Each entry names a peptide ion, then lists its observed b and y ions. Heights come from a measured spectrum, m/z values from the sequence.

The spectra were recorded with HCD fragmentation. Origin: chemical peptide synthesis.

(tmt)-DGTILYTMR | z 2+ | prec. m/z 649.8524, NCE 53
175.12	70 <y(1)>
306.16	12 <y(2)>
345.20	100 <b(1)>
402.22	17 <b(2)>
407.21	5 <y(3)>
503.27	71 <b(3)>
570.27	2 <y(4)>
616.35	36 <b(4)>
683.35	3 <y(5)>
729.43	11 <b(5)>
954.51	3 <y(8)>

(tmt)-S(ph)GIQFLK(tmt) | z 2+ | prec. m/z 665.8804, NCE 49
376.28	100 <y(1)>
397.17	11 <b(1)>
454.19	5 <b(2)>
489.36	49 <y(2)>
567.27	5 <b(3)>
636.43	33 <y(3)>
695.33	6 <b(4)>
764.49	10 <y(4)>
877.57	2 <y(5)>
934.59	4 <y(6)>

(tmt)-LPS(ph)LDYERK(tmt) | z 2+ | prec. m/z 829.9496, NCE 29
343.25	100 <b(1)>
376.28	29 <y(1)>
412.75	4 <y(4)²⁺>
526.80	2 <y(6)²⁺>
532.38	10 <y(2)>
658.83	9 <y(8)²⁺>
824.48	37 <y(4)>
835.42	6 <b(5)>
939.51	5 <y(5)>
1052.59	7 <y(6)>
1316.64	7 <y(8)>

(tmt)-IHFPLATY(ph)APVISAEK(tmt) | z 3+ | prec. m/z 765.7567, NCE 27
314.19	2 <b(3)²⁺>
343.25	1 <b(1)>
362.72	1 <b(4)²⁺>
376.28	13 <y(1)>
388.74	4 <y(5)²⁺>
419.26	6 <b(5)²⁺>
454.78	9 <b(6)²⁺>
480.31	5 <b(2)>
486.80	31 <y(7)²⁺>
505.32	26 <y(2)>
522.32	5 <y(8)²⁺>
576.36	21 <y(3)>
626.82	34 <b(8)²⁺>
662.34	100 <b(9)²⁺>
663.39	62 <y(4)>
694.36	1 <y(10)²⁺>
710.86	16 <b(10)²⁺>
729.88	1 <y(11)²⁺>
760.40	51 <b(11)²⁺>
776.47	48 <y(5)>
816.94	10 <b(12)²⁺>
834.94	2 <y(13)²⁺>
837.52	9 <b(5)>
860.46	2 <b(13)²⁺>
875.54	5 <y(6)>
908.56	9 <b(6)>
972.59	37 <y(7)>
1009.60	2 <b(7)>
1043.63	5 <y(8)>
1252.63	3 <b(8)>
1323.67	14 <b(9)>
1519.79	2 <b(11)>

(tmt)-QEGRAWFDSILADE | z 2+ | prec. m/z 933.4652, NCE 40
148.06	8 <y(1)>
263.09	12 <y(2)>
334.12	2 <y(3)>
358.23	9 <b(1)>
487.27	8 <b(2)>
544.29	2 <b(3)>
552.79	4 <b(7)²⁺>
610.31	100 <b(8)²⁺>
653.82	45 <b(9)²⁺>
700.39	3 <b(4)>
710.36	15 <b(10)²⁺>
766.91	5 <b(11)²⁺>
771.43	2 <b(5)>
859.94	4 <b(13)²⁺>
1219.61	11 <b(8)>
1306.64	5 <b(9)>
1419.72	2 <b(10)>

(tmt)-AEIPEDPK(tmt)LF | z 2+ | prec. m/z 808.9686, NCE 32
301.21	6 <b(1)>
430.25	35 <b(2)>
543.33	37 <b(3)>
636.43	2 <y(3)>
640.39	1 <b(4)>
669.89	11 <b(8)²⁺>
726.43	11 <b(9)²⁺>
733.48	100 <y(4)>
769.43	4 <b(5)>
848.51	5 <y(5)>
884.46	66 <b(6)>
1074.60	30 <y(7)>
1187.69	4 <y(8)>
1316.73	2 <y(9)>

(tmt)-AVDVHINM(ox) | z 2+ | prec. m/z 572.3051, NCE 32
166.05	60 <y(1)>
280.10	35 <y(2)>
301.21	4 <b(1)>
376.22	100 <b(5)²⁺>
393.18	9 <y(3)>
400.28	4 <b(2)>
432.76	21 <b(6)²⁺>
489.78	33 <b(7)²⁺>
515.30	80 <b(3)>
530.24	4 <y(4)>
614.37	96 <b(4)>
629.31	11 <y(5)>
751.43	79 <b(5)>
864.51	19 <b(6)>
978.56	16 <b(7)>

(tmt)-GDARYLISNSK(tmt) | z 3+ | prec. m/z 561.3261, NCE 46
287.19	12 <b(1)>
315.18	41 <b(4)²⁺>
376.28	28 <y(1)>
396.71	7 <b(5)²⁺>
402.22	100 <b(2)>
453.26	9 <b(6)²⁺>
463.31	34 <y(2)>
473.26	27 <b(3)>
509.80	4 <b(7)²⁺>
553.31	2 <b(8)²⁺>
577.35	20 <y(3)>
610.34	6 <b(9)²⁺>
629.36	6 <b(4)>
640.88	21 <y(9)²⁺>
653.85	1 <b(10)²⁺>
664.38	65 <y(4)>
777.47	20 <y(5)>
792.42	4 <b(5)>
890.55	9 <y(6)>
905.50	7 <b(6)>
1018.59	2 <b(7)>
1053.61	5 <y(7)>
1105.62	5 <b(8)>
1219.66	1 <b(9)>

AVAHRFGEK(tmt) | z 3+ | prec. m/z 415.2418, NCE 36
171.11	17 <b(2)>
376.28	23 <y(1)>
379.21	1 <b(4)>
433.26	18 <y(5)²⁺>
501.79	40 <y(6)²⁺>
505.32	8 <y(2)>
537.31	100 <y(7)²⁺>
562.34	12 <y(3)>
586.84	10 <y(8)²⁺>
709.41	21 <y(4)>

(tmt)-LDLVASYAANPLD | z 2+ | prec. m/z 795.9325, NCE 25
247.13	6 <y(2)>
344.18	100 <y(3)>
458.22	11 <y(4)>
458.28	2 <b(2)>
571.37	1 <b(3)>
600.30	2 <y(6)>
670.43	7 <b(4)>
741.47	9 <b(5)>
828.50	10 <b(6)>
991.57	8 <b(7)>
1062.60	13 <b(8)>
1133.64	20 <b(9)>
1247.68	52 <b(10)>

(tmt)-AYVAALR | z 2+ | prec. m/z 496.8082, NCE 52
175.12	100 <y(1)>
288.20	7 <y(2)>
301.21	67 <b(1)>
359.24	4 <y(3)>
430.28	4 <y(4)>
464.27	72 <b(2)>
529.35	3 <y(5)>
563.34	45 <b(3)>
634.38	22 <b(4)>
692.41	2 <y(6)>
705.41	2 <b(5)>

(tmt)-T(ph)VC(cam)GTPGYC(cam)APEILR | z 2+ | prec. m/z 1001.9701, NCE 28
175.12	44 <y(1)>
288.20	10 <y(2)>
401.29	26 <y(3)>
411.18	89 <b(1)>
510.25	23 <b(2)>
627.38	36 <y(5)>
670.28	23 <b(3)>
698.42	21 <y(6)>
727.30	18 <b(4)>
828.35	49 <b(5)>
858.45	20 <y(7)>
1175.59	100 <y(10)>
1305.52	8 <b(9)>
1333.66	19 <y(12)>
1376.56	9 <b(10)>
1493.69	22 <y(13)>
1592.76	16 <y(14)>

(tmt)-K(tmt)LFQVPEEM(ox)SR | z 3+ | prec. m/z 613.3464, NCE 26
175.12	6 <y(1)>
262.15	3 <y(2)>
294.22	10 <b(1)²⁺>
350.76	16 <b(2)²⁺>
382.67	13 <y(6)²⁺>
409.19	7 <y(3)>
424.29	33 <b(3)²⁺>
488.32	67 <b(4)²⁺>
537.86	100 <b(5)²⁺>
538.23	8 <y(4)>
650.91	24 <b(7)²⁺>
667.27	2 <y(5)>
715.43	19 <b(8)²⁺>
764.32	44 <y(6)>
788.94	5 <b(9)²⁺>
832.46	5 <b(10)²⁺>
847.58	2 <b(3)>
863.39	7 <y(7)>
975.64	5 <b(4)>
991.45	6 <y(8)>
1074.71	7 <b(5)>
1138.52	3 <y(9)>
1251.60	2 <y(10)>